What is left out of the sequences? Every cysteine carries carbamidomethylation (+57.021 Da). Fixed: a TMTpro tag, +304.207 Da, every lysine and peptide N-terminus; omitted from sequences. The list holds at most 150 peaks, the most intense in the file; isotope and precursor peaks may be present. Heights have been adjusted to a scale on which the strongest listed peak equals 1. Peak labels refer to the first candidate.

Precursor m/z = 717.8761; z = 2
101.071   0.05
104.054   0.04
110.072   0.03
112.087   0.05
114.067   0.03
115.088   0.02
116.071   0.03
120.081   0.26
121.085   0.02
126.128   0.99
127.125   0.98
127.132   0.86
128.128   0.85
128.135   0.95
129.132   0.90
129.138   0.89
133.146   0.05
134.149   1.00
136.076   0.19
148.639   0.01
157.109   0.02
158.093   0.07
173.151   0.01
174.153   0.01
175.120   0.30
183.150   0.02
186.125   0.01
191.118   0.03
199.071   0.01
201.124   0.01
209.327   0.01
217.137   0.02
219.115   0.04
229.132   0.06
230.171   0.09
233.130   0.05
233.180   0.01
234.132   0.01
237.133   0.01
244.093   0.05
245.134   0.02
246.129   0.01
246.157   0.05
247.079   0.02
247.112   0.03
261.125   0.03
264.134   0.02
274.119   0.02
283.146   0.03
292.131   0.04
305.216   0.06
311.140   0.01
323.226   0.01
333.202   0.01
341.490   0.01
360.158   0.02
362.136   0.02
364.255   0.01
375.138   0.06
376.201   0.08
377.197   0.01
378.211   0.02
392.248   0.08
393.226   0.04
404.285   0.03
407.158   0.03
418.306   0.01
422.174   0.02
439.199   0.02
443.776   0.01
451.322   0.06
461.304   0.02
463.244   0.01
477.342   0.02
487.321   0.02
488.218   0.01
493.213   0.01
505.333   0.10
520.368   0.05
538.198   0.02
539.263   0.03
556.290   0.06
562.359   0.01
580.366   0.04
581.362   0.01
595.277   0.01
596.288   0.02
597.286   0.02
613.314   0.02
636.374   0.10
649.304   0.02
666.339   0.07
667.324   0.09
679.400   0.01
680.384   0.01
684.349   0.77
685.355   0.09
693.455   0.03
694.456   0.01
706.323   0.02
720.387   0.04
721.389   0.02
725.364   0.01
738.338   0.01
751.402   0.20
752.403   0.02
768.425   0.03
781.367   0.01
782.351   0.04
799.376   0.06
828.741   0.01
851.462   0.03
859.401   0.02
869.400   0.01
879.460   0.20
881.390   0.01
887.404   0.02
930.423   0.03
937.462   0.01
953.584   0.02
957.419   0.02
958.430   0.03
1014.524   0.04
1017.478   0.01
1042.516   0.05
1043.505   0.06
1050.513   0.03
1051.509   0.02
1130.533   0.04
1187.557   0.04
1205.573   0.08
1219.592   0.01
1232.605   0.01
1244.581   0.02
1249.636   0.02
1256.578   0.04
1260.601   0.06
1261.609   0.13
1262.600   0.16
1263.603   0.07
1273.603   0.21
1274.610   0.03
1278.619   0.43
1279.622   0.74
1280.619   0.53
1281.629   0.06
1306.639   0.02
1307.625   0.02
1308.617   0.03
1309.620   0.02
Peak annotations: 175.12 = y1 | 246.16 = y2 | 393.23 = y3 | 556.29 = y4 | 684.35 = y5 | 799.38 = y6 | 930.42 = y7 | 1043.51 = y8 | 392.25 = b1 | 505.33 = b2 | 636.37 = b3 | 751.40 = b4 | 879.46 = b5 | 1042.52 = b6 | 157.11 = y1-H2O | 158.09 = y1-NH3 | 229.13 = y2-NH3 | 376.20 = y3-NH3 | 539.26 = y4-NH3 | 667.32 = y5-NH3 | 781.37 = y6-H2O | 782.35 = y6-NH3 | 487.32 = b2-H2O | 364.26 = a1 | 477.34 = a2 | 851.46 = a5 | 1014.52 = a6 | 191.12 = int. FA-CO | 217.14 = int. LM-CO | 219.12 = int. FA | 244.09 = int. DQ | 245.13 = int. LM | 264.13 = int. QY-CO | 283.15 = int. YF-CO | 292.13 = int. QY | 311.14 = int. YF | 360.16 = int. LMD | 375.14 = int. MDQ | 407.16 = int. DQY | 439.20 = int. QYF | 488.22 = int. LMDQ | 538.20 = int. MDQY | 101.07 = imm. Q | 104.05 = imm. M | 112.09 = imm. R-NH3 | 120.08 = imm. F | 136.08 = imm. Y | 305.22 = intact tag | 126.13 = reporter | 127.13 = reporter | 127.13 = reporter | 128.13 = reporter | 128.14 = reporter | 129.13 = reporter | 129.14 = reporter | 133.15 = reporter | 134.15 = reporter | 121.09 = imm. F isotope | 685.36 = y5 isotope | 752.40 = b4 isotope
Best match: SLMDQYFAR, almost certain
PTMs: only the fixed ones
Elemental formula: C58[13C]7H100N14[15N]2O18S
Intensity explained: 73%
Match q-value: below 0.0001
Protein match: Eukaryotic translation initiation factor 4 gamma 2 (Eif4g2, Q62448)
Species: Mus musculus
Observed mass: 1433.738 Da
Residues whose order the peaks leave open: none

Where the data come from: Derived from Mus musculus. Sample details: material: medial prefrontal cortex. The peptides come from proteins digested with trypsin. What were the spectra measured on? Orbitrap Fusion Lumos.